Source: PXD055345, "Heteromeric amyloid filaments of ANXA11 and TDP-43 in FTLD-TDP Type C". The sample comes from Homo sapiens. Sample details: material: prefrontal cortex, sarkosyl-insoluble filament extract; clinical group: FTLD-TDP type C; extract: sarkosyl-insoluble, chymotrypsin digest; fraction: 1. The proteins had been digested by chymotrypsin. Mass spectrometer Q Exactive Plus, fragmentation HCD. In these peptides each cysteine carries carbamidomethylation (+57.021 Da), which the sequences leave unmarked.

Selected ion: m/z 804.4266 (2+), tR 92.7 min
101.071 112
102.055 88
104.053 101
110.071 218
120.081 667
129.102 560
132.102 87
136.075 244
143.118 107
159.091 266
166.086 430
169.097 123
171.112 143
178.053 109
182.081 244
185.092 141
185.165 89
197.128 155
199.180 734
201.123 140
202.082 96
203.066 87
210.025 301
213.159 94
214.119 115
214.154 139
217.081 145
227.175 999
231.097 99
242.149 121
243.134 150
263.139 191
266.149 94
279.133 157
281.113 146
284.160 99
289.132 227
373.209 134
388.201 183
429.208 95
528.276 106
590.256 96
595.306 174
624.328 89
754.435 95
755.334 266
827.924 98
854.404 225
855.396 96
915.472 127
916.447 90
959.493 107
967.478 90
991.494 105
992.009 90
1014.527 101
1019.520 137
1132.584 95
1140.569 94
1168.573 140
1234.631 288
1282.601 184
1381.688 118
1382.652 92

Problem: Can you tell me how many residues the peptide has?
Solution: 14 residues long.

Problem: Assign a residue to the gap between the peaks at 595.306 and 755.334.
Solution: Observed difference: 160.028. Matching residue: cysteine (C) with carbamidomethylation. Residue mass: 160.031.

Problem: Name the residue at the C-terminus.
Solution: Residue: phenylalanine (F).

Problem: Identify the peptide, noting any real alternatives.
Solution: ILVNSNLVCKVSDF (prob. 99%)

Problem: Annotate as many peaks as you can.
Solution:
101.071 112 ?
102.055 88 ?
104.053 101 ?
110.071 218 ?
120.081 667 imm F
129.102 560 ?
132.102 87 ?
136.075 244 ?
143.118 107 ?
159.091 266 ?
166.086 430 y1
169.097 123 ?
171.112 143 ?
178.053 109 ?
182.081 244 ?
185.092 141 ?
185.165 89 ?
197.128 155 ?
199.180 734 a2
201.123 140 ?
202.082 96 ?
203.066 87 ?
210.025 301 ?
213.159 94 ?
214.119 115 ?
214.154 139 ?
217.081 145 ?
227.175 999 b2
231.097 99 ?
242.149 121 ?
243.134 150 ?
263.139 191 ?
266.149 94 ?
279.133 157 ?
281.113 146 y2
284.160 99 ?
289.132 227 ?
373.209 134 ?
388.201 183 int VCK
429.208 95 int NSNL
528.276 106 ?
590.256 96 ?
595.306 174 y5
624.328 89 b6-NH3
754.435 95 b7
755.334 266 y6
827.924 98 ?
854.404 225 y7
855.396 96 ?
915.472 127 ?
916.447 90 ?
959.493 107 ?
967.478 90 y8
991.494 105 ?
992.009 90 ?
1014.527 101 ?
1019.520 137 ?
1132.584 95 ?
1140.569 94 ?
1168.573 140 y10
1234.631 288 ?
1282.601 184 y11
1381.688 118 y12
1382.652 92 ?

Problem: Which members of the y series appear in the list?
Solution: y1, y2, y5, y6, y7, y8, y10, y11 and y12.